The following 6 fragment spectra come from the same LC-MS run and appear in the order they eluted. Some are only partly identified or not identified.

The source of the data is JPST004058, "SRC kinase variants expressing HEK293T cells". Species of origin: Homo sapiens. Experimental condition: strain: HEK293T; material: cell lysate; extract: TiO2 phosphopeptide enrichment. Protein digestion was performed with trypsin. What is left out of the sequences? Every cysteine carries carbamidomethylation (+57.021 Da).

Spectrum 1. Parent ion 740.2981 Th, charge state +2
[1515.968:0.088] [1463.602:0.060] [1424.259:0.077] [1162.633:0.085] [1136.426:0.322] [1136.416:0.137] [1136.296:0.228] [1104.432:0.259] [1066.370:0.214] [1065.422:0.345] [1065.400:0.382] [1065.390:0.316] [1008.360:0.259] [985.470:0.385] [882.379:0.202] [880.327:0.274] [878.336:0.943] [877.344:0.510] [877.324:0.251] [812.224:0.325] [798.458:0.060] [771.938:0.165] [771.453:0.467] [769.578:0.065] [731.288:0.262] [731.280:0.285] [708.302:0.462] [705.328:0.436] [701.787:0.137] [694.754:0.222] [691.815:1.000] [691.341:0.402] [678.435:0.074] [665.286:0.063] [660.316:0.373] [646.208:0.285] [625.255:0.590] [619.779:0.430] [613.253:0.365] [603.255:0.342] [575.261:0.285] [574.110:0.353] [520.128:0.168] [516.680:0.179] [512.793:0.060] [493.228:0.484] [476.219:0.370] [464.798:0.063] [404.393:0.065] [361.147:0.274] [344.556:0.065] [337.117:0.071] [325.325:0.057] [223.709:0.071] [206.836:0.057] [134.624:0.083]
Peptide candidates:
1) GASQAGMTGY[Phospho]GM[Oxidation]PR | 90%
Modifications: phosphorylation on Y10 and oxidation on M12; Calculated mass: 1478.5684 Da; Observed mass: 1478.582 Da
Peak labels:
603.255,b7
1136.426,y10
1065.390,y9
575.261,a7
731.288,p-H2O^2+
1008.360,y8
877.324,y7

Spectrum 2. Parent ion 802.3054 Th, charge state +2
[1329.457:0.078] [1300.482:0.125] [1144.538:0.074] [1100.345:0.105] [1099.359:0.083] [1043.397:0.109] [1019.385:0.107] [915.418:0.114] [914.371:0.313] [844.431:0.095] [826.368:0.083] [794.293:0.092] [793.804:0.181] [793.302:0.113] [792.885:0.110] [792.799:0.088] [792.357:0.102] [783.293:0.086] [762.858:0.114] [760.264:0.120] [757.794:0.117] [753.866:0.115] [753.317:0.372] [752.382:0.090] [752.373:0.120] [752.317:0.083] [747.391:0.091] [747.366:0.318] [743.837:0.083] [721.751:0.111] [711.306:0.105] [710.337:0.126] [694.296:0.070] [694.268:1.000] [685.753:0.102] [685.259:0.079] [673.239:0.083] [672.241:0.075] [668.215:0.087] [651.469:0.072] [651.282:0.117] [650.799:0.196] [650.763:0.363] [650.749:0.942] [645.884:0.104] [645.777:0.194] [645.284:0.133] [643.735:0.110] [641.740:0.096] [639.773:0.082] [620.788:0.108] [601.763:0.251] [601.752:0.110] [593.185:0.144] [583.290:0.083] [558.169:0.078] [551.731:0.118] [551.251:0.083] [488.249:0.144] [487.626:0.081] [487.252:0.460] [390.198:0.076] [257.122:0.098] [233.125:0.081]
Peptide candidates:
1) SESPCES[Phospho]PYPNEK | 99%
Modifications: phosphorylation on S7; Calculated mass: 1602.5909 Da; Observed mass: 1602.596 Da
Peak labels:
694.268,y11^2+
650.749,y10^2+
487.252,y4
753.317,p-H3PO4^2+
747.366,y6
914.371,y7
601.763,y10-H3PO4^2+
793.804,p-NH3^2+
645.284,y11-H3PO4^2+
1300.482,y10
793.302,p-H2O^2+
1043.397,y8
1019.385,b9-H3PO4
685.753,y11-NH3^2+
641.740,y10-H2O^2+
1099.359,b9-H2O
685.259,y11-H2O^2+
390.198,y3
672.241,b6-H2O

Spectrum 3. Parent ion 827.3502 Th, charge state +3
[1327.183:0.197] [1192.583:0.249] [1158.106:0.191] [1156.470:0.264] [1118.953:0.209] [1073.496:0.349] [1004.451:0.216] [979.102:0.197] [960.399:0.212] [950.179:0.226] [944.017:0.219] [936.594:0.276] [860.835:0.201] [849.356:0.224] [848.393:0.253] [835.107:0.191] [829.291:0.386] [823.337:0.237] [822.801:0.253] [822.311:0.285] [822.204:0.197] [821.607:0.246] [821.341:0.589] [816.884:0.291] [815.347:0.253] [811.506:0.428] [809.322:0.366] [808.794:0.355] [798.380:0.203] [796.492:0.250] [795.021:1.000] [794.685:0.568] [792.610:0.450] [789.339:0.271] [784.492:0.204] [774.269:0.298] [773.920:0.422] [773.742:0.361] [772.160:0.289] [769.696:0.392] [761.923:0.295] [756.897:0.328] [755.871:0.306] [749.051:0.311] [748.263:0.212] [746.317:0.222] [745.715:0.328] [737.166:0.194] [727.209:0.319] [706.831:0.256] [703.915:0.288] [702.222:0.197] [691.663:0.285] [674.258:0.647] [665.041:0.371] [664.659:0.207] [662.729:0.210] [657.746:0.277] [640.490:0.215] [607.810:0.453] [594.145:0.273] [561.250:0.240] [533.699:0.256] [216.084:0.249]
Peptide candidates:
1) DKTESVTSGPMSPEGSPSKS[Phospho]PS[Phospho]K | 20%
2) DKTESVTSGPMSPEGS[Phospho]PSKS[Phospho]PSK | 10%
3) DKTESVTSGPMSPEGS[Phospho]PSKSPS[Phospho]K | 10%
4) DKTESVTSGPMSPEGSPS[Phospho]KS[Phospho]PSK | 5%
Too few site-determining ions to place the modification firmly.
Observed mass: 2479.029 Da
Peak labels (best match):
795.021,p-H3PO4^3+ iso1
674.258,y12^2+
821.341,p-H2O^3+
794.685,p-H3PO4^3+
848.393,b8
561.250,b5
960.399,y18^2+
1118.953,y21^2+

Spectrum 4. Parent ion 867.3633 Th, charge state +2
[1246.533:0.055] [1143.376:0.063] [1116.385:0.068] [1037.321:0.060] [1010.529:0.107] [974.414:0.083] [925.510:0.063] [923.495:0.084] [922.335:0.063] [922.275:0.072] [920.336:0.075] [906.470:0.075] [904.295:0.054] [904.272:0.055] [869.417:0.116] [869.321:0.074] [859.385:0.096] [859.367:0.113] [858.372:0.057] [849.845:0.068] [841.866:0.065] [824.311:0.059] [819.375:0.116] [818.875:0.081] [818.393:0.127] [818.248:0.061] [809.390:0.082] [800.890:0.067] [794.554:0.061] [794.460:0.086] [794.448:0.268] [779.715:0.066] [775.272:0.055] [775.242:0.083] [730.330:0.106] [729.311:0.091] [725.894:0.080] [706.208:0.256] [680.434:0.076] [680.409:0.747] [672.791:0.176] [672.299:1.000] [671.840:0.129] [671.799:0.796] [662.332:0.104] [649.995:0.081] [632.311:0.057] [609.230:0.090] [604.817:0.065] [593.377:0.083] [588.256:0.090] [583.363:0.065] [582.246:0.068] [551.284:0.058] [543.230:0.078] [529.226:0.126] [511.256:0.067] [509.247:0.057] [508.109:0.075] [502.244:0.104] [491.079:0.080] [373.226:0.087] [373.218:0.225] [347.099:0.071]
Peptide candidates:
1) FEDPRDAEDAIY[Phospho]GR | 90%
Modifications: phosphorylation on Y12; Calculated mass: 1732.7094 Da; Observed mass: 1732.712 Da
Peak labels:
672.299,y11^2+ iso1
671.799,y11^2+
729.311,y12^2+
588.256,y4
974.414,y8
858.372,p-H2O^2+

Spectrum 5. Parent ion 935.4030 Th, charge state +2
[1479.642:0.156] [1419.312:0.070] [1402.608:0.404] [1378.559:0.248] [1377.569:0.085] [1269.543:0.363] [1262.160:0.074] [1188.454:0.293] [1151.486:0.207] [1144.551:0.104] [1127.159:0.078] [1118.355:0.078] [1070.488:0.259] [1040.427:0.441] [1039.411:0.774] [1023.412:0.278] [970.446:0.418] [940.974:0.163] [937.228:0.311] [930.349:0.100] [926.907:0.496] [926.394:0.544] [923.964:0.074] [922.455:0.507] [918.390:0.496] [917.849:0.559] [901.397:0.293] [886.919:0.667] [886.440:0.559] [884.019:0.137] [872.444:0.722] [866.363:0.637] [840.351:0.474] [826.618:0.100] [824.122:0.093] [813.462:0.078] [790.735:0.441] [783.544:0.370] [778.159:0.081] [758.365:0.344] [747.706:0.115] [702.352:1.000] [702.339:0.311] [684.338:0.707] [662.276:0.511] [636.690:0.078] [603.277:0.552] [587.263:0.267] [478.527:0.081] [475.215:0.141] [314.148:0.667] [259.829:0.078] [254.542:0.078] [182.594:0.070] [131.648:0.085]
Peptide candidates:
1) LTEMQVESSYYS[Phospho]PQK | 75%
2) LTEMQVESSY[Phospho]YSPQK | 5%
3) LTEMQVESSYY[Phospho]SPQK | 5%
Too few site-determining ions to place the modification firmly.
Observed mass: 1868.791 Da
Peak labels (best match):
702.352,b6
1039.411,y8
684.338,b6-H2O
603.277,b5
926.394,p-H2O^2+
926.907,p-NH3^2+
901.397,b8-NH3
1070.488,y9-H3PO4
1378.559,y11-NH3
1151.486,b10-NH3
475.215,b4
1377.569,y11-H2O

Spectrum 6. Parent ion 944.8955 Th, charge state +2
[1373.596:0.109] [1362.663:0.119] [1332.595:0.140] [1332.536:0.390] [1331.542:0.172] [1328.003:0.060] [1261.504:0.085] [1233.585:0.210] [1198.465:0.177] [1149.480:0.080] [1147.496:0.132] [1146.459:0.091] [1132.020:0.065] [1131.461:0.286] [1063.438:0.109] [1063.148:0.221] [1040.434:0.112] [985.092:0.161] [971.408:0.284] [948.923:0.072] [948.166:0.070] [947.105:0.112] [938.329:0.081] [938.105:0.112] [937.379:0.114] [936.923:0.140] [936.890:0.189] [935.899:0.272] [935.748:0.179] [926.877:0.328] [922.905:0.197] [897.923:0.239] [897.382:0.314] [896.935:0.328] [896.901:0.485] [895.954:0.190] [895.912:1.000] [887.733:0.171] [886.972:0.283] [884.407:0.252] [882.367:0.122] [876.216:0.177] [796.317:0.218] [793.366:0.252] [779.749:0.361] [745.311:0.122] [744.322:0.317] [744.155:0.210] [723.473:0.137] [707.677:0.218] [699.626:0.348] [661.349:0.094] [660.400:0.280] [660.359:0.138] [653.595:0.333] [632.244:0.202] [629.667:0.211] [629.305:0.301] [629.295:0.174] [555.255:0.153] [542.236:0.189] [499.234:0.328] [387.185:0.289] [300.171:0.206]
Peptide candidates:
1) WLEEADSSSGS[Phospho]PTSIDK | 70%
2) WLEEADSSS[Phospho]GSPTSIDK | 5%
3) WLEEADSSSGSPTS[Phospho]IDK | 5%
Too few site-determining ions to place the modification firmly.
Observed mass: 1887.776 Da
Peak labels (best match):
895.912,p-H3PO4^2+
744.322,b6
1131.461,b11-H3PO4
971.408,y9
935.899,p-H2O^2+
300.171,b2
629.295,b5
1331.542,y13
660.359,y6
1040.434,y10-H2O